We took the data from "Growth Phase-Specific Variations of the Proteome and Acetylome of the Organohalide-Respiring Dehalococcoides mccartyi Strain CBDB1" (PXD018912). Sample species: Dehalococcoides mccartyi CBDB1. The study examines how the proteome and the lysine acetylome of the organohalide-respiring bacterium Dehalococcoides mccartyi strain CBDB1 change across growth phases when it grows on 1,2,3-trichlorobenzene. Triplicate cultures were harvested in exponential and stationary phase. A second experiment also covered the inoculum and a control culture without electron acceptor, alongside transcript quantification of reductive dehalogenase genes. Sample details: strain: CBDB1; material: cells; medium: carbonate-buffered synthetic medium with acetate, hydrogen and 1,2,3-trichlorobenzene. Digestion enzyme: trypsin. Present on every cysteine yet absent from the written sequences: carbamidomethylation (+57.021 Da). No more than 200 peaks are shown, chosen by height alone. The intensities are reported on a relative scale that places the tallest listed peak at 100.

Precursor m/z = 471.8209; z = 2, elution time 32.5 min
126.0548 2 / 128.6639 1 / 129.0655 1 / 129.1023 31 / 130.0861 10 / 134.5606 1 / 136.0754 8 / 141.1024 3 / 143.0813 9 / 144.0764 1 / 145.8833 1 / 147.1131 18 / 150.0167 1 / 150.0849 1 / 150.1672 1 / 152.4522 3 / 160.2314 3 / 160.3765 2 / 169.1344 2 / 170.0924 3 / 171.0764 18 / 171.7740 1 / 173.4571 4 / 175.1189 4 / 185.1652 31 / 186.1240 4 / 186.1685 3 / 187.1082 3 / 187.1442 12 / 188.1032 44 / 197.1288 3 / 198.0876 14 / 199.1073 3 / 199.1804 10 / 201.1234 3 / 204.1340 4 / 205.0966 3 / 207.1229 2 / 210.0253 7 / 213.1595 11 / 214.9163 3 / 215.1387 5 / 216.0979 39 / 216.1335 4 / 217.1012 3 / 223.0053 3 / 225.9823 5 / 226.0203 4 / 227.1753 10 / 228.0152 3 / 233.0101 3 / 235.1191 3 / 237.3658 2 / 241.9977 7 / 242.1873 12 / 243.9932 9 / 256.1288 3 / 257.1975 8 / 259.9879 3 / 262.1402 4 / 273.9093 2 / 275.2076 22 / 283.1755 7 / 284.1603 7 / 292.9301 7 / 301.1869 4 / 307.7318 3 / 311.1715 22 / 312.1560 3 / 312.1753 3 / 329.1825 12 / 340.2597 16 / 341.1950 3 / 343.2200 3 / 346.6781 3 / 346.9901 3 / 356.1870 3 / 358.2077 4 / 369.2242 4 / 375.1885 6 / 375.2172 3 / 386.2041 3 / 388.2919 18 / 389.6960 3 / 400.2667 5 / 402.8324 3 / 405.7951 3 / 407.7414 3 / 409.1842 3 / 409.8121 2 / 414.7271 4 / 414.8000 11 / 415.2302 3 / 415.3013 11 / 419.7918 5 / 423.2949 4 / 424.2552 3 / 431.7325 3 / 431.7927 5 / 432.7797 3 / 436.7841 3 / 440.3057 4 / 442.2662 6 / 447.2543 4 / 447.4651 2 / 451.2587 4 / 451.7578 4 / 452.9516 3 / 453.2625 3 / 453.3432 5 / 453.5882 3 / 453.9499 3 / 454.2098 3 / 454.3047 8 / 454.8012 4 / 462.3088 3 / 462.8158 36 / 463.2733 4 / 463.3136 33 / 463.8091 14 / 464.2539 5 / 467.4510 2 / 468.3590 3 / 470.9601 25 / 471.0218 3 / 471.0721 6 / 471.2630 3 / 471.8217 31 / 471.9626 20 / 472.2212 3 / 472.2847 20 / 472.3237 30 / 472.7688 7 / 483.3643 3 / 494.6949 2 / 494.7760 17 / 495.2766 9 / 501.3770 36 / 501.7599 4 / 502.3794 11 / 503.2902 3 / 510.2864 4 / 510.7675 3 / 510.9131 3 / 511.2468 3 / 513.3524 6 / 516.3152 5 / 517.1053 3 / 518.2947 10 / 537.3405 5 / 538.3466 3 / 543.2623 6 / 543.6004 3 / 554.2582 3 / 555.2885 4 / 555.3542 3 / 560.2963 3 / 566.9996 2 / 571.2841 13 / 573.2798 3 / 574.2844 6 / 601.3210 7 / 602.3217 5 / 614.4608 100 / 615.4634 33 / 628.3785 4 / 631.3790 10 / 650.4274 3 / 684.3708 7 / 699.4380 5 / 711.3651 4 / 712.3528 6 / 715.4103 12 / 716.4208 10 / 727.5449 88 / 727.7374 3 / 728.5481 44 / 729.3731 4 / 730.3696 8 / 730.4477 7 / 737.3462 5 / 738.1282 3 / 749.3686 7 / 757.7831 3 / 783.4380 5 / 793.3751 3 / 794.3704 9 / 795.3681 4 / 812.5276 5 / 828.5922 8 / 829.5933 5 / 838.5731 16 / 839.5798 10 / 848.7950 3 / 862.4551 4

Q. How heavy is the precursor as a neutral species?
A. 941.627 Da; that is (m/z − 1.00728) times 2.

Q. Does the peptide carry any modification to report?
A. No.

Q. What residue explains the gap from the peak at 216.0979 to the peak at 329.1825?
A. Here the gap is 113.0846, a match for leucine or isoleucine (L/I) with its residue mass of 113.0841.

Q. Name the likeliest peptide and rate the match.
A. NTIILIKK
Reliability: high, 99%

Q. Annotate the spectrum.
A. y5 614.4608; y6 727.5449; y6 isotope 728.5481; a2 188.1032; b2 216.0979; y4 501.3770; parent-H2O++ 462.8158; parent-H2O++ isotope 463.3136; y5 isotope 615.4634; parent++ 471.8217; y1-H2O 129.1023; b3-H2O 311.1715; y2 275.2076; y3 388.2919; y1 147.1131; IIL internal 340.2597; b2-H2O 198.0876; TI-CO internal 187.1442; IK internal 242.1873; b3 329.1825; y4 isotope 502.3794; y7++ isotope 415.3013; y7++ 414.8000; II internal 227.1753; y1-NH3 130.0861; II-CO internal 199.1804; y2-H2O 257.1975; y7 828.5922; b4 442.2662; TI internal 215.1387; IILI internal 453.3432; y7 isotope 829.5933; b5-H2O 537.3405; a3 301.1869; b3-H2O isotope 312.1753; b5 555.3542; b4-H2O 424.2552; b6-H2O 650.4274; b5-H2O isotope 538.3466; b3-NH3 312.1560; b2 isotope 217.1012; TI-H2O internal 197.1288; y4-H2O 483.3643; y5++ 307.7318; y7-H2O++ 405.7951

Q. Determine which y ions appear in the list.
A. y1, y2, y3, y4, y5, y6 and y7.

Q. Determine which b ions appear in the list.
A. b2, b3, b4 and b5.